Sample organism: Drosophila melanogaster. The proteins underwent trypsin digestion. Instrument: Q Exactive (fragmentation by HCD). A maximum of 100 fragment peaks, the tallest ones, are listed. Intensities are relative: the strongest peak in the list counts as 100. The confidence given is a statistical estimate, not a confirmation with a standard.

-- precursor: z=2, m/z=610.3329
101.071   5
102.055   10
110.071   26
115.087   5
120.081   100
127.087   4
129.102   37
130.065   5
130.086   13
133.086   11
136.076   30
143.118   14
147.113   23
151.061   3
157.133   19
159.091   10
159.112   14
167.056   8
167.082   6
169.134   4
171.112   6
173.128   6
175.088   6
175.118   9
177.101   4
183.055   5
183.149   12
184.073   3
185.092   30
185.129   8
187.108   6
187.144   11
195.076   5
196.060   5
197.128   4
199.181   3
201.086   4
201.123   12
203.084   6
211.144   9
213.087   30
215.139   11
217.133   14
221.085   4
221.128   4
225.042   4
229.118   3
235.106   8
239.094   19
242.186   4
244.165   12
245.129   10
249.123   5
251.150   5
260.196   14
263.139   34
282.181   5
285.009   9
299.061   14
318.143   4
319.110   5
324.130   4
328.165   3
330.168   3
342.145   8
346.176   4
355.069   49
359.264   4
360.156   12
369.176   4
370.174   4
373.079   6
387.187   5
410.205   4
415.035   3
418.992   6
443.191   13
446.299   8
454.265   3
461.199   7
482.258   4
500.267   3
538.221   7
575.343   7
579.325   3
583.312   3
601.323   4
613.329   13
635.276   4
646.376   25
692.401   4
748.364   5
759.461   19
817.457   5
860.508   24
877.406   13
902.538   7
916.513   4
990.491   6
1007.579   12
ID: DPFTIAESVLK (0.99)
Modified residues: none
Precursor mass error: +1.3 ppm
Explained intensity: 40%
Protein's organism: Drosophila melanogaster
Neutral mass: 1218.651 Da
What each peak is: 147.113 y1+ +K, 260.196 y2+ +L, 359.264 y3+ +V, 446.299 y4+ +S, 575.343 y5+ +E, 646.376 y6+ +A, 759.461 y7+ +I, 860.508 y8+ +T, 1007.579 y9+ +F, 213.087 b2+ +DP, 360.156 b3+ +F, 461.199 b4+ +T, 129.102 y1-H2O+, 130.086 y1-NH3+, 242.186 y2-H2O+, 195.076 b2-H2O+, 342.145 b3-H2O+, 443.191 b4-H2O+, 185.092 a2+, 601.323 precursor-H2O++, 328.165 int(PFT-H2O), 346.176 int(PFT), 387.187 int(AESV), 102.055 Imm-E, 120.081 Imm-F